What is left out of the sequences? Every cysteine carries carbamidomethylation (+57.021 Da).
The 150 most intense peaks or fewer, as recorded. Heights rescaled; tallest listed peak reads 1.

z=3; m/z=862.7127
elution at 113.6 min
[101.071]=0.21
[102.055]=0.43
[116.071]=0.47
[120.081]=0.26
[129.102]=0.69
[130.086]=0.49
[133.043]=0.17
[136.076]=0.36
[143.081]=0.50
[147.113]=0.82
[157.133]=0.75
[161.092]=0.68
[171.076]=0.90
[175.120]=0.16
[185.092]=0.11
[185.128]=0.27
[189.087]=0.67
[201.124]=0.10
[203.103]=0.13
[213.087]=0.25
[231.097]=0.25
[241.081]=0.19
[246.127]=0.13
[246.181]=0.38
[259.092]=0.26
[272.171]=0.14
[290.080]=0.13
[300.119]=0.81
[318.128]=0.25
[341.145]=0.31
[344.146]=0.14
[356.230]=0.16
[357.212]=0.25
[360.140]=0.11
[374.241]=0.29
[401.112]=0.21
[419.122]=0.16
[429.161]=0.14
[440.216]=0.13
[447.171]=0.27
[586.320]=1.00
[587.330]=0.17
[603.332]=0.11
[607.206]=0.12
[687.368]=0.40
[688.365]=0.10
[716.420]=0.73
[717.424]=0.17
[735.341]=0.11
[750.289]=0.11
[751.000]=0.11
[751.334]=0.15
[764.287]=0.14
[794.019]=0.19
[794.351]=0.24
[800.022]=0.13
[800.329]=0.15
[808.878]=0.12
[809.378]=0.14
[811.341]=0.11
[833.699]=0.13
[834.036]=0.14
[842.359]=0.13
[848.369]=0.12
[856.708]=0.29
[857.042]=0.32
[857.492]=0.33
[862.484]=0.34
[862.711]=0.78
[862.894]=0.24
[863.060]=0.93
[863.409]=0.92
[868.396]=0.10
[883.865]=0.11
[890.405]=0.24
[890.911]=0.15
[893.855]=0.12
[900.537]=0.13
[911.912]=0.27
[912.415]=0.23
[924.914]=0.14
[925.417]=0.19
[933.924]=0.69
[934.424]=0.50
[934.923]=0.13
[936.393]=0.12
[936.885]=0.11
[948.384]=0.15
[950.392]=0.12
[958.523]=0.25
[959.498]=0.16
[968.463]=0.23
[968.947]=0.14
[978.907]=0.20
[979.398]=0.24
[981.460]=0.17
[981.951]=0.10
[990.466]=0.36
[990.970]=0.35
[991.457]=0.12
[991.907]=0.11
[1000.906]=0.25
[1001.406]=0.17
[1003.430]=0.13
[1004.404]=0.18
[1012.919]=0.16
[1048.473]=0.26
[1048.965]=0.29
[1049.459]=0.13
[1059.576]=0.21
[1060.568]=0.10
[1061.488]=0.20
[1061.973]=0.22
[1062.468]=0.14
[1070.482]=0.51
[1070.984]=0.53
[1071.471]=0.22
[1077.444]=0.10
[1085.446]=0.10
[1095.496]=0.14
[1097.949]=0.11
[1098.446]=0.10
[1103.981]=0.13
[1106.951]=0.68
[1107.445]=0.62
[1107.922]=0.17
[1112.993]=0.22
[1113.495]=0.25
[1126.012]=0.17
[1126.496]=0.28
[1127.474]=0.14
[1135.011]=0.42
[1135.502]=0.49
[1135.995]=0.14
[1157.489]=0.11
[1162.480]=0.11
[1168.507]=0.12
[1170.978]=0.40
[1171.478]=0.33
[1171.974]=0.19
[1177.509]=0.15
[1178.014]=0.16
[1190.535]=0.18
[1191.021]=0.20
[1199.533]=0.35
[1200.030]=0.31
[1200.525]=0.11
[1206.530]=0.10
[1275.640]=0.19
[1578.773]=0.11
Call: STEECLSYFGVSETTGLTPDQVK + a calcium ion in place of two protons (+37.947 Da) (site open), probability 90%
Taxon: Mus musculus
Peak identities: immonium Q = 101.071 | immonium E = 102.055 | immonium F = 120.081 | y1-H2O = 129.102 | y1-NH3 = 130.086 | immonium C(cam) = 133.043 | immonium Y = 136.076 | y1 = 147.113 | a2 = 161.092 | b2-H2O = 171.076 | int PD-CO = 185.092 | b2 = 189.087 | int LS = 201.124 | int TT = 203.103 | int PD = 213.087 | int TE = 231.097 | int EE-H2O = 241.081 | y2 = 246.181 | int EE = 259.092 | int EC = 290.080 | b3-H2O = 300.119 | b3 = 318.128 | int PDQ = 341.145 | y3-H2O = 356.230 | y3-NH3 = 357.212 | int TEE = 360.140 | y3 = 374.241 | int EEC-H2O = 401.112 | int EEC = 419.122 | b4-H2O = 429.161 | int PDQV = 440.216 | b4 = 447.171 | y5 = 586.320 | b5 = 607.206 | y6 = 687.368 | y6 isotope = 688.365 | y14^2+ = 735.341 | y21^3+ = 800.022 | y15^2+ = 808.878 | y15^2+ isotope = 809.378 | y22^3+ = 833.699 | y22^3+ isotope = 834.036 | precursor-H2O^3+ = 856.708 | precursor-H2O^3+ isotope = 857.042 | precursor^3+ = 862.711 | y16^2+ = 890.405 | y16^2+ isotope = 890.911 | y17-H2O^2+ = 924.914 | y17-NH3^2+ = 925.417 | y17^2+ = 933.924 | y17^2+ isotope = 934.424 | y17^2+ 2nd isotope = 934.923 | y9 = 958.523 | y18-H2O^2+ = 981.460 | y18^2+ = 990.466 | y18^2+ isotope = 990.970 | y10 = 1059.576 | y19-H2O^2+ = 1061.488 | y19-NH3^2+ = 1061.973 | y19-NH3^2+ isotope = 1062.468 | y19^2+ = 1070.482 | y19^2+ isotope = 1070.984 | y20-NH3^2+ = 1126.496 | y20^2+ = 1135.011 | y21-NH3^2+ = 1191.021 | y21^2+ = 1199.533 | y21^2+ isotope = 1200.030 | y21^2+ 2nd isotope = 1200.525

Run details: Species of origin: Mus musculus. Sample details: genotype: wild type; material: skeletal muscle; extract: integral membrane fraction (carbonate-extracted); time: adult. Proteins were cut into peptides with trypsin.